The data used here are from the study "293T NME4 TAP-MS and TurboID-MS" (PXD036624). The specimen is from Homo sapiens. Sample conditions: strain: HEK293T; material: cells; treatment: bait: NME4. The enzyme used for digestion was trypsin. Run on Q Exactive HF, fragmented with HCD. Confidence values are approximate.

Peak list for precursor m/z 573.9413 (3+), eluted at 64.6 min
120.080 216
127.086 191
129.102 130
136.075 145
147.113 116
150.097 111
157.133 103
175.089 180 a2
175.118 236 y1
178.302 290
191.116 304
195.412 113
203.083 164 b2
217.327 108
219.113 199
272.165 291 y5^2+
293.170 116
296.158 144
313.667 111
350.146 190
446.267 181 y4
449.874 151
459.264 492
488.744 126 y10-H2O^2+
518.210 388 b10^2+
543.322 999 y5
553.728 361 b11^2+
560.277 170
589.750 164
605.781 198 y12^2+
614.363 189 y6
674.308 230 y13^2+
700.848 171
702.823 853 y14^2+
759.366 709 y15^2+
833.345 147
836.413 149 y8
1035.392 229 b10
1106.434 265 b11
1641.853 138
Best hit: AMIGHTDSAEAAPGTIR plus a sodium ion in place of a proton (+21.982 Da), site not determined
Estimated confidence: fairly high
From protein: Nucleoside diphosphate kinase, mitochondrial (NME4, O00746)
Location: 122-138